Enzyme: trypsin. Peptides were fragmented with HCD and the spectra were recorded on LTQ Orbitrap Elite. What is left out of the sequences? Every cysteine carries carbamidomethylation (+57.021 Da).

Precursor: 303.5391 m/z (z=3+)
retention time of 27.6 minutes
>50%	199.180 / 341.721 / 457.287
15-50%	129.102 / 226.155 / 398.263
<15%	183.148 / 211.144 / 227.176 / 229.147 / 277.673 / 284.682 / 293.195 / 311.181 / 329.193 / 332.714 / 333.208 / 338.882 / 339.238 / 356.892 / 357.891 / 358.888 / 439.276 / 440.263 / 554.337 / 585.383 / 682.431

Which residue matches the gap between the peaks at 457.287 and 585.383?
That is a gap of 128.096, so it matches lysine (K) (residue mass 128.095).

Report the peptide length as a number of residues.
8 amino acid residues.

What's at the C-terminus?
It is lysine (K).

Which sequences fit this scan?
ILPKPGRK (very strong, 98%)

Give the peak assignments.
{"y1-H2O": 129.102, "internal LP-CO": 183.148, "a2": 199.180, "internal LP": 211.144, "internal PK": 226.155, "b2": 227.176, "y4²⁺": 229.147, "y5-NH3²⁺": 284.682, "y5²⁺": 293.195, "internal PGR": 311.181, "y6-NH3²⁺": 333.208, "internal LPK": 339.238, "y6²⁺": 341.721, "y7²⁺": 398.263, "y4-H2O": 439.276, "y4-NH3": 440.263, "y4": 457.287, "y5": 585.383, "y6": 682.431}

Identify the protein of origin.
Small ribosomal subunit protein eS7 (rps7, Q10101), residues 100 to 107.

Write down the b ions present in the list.
b2.